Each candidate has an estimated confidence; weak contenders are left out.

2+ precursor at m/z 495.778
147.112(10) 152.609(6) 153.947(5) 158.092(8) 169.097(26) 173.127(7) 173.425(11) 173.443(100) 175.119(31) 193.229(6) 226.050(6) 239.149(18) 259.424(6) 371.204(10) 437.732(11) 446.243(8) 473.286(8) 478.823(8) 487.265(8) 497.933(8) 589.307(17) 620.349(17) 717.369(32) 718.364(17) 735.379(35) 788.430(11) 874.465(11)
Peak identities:
| m/z | ion |
|---|---|
| 175.119 | y1 +R |
| 473.286 | y4 +AQV |
| 620.349 | y5 +F |
| 735.379 | y6 +D |
| 446.243 | y7 2+ +R |
| 371.204 | b3 +VRD |
| 589.307 | b5 +FA |
| 717.369 | b6 +Q |
| 158.092 | y1-NH3 |
| 437.732 | y7-NH3 2+ |
| 239.149 | b2-NH3 |
| 487.265 | precursor-NH3 2+ |
Match: VRDFAQVR
Chance of being right: 0.99
Modifications: none; Cleavages seen: 7 of 7; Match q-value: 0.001; Protein: Holliday junction branch migration complex subunit RuvB (ruvB, Q183N8); Residues: 233-240; Neutral mass: 989.541 Da; Residues whose order the peaks leave open: none

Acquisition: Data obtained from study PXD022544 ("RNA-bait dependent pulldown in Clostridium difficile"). The sample was obtained from Clostridioides difficile 630. Bait RNAs coupled to adaptor-biotin streptavidin Dynabeads M-270; lysate applied, washed, eluted with LDS sample buffer; LC-MS/MS on Orbitrap Fusion. Sample conditions: strain: 630; material: cell lysate; extract: RNA-bait pull-down eluate (streptavidin beads). Digestion of the proteins employed trypsin. Acquisition details: instrument Orbitrap Fusion, fragmentation HCD.